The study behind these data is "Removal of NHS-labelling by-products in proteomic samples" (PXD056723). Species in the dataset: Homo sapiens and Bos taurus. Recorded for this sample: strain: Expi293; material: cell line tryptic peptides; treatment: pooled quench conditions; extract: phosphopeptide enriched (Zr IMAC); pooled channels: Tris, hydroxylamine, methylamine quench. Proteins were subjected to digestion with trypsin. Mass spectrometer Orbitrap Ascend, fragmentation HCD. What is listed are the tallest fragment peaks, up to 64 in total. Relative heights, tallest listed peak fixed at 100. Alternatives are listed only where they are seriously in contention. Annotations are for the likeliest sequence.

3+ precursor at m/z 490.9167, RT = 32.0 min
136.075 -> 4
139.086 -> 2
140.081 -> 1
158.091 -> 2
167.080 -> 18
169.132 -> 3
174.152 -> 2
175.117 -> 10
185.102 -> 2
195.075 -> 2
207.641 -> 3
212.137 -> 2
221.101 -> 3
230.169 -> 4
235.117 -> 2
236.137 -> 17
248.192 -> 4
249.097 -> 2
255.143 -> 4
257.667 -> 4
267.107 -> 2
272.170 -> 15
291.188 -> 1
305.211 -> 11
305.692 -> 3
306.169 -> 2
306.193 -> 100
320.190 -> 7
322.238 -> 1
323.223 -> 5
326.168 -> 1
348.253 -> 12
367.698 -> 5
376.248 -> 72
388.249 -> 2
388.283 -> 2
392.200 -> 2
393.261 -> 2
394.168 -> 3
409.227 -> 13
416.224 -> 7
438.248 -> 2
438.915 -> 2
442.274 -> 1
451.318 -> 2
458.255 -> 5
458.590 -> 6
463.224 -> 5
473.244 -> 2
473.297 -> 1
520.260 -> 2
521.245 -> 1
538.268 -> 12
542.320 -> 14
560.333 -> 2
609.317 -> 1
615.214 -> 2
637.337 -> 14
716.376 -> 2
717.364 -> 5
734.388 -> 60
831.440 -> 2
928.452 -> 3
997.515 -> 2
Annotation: 175.12 (y1), 272.17 (y2), 409.23 (y3), 538.27 (y4), 637.34 (y5), 734.39 (y6), 367.70 (y6^2+), 831.44 (y7), 416.22 (y7^2+), 376.25 (b1), 473.30 (b2), 158.09 (y1-NH3), 255.14 (y2-NH3), 392.20 (y3-NH3), 520.26 (y4-H2O), 521.25 (y4-NH3), 716.38 (y6-H2O), 717.36 (y6-NH3), 997.52 (y9-H3PO4), 542.32 (b3-H3PO4), 348.25 (a1), 458.26 (prec-H3PO4^3+), 235.12 (internal-HP), 249.10 (internal-EH-H2O), 267.11 (internal-EH), 326.17 (internal-PVE), 463.22 (internal-PVEH), 305.21 (cleaved tag), 458.59 (prec-H3PO4^3+ M+1)
Possible identities: {"[+304.2071]-APS[+79.9663]PPVEHPR": "99%"}
Modifications: a TMTpro tag on the N-terminus and phosphorylation on S3; Formula: C56[13C]7H101N16[15N]2O20P; Theoretical neutral mass: 1469.7353 Da; Mass error: -4.8 ppm; Matched intensity: 58%; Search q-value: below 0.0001; From protein: Proline and serine-rich protein 2 (PROSER2, Q86WR7); Organism: Homo sapiens; Order taken from the database: none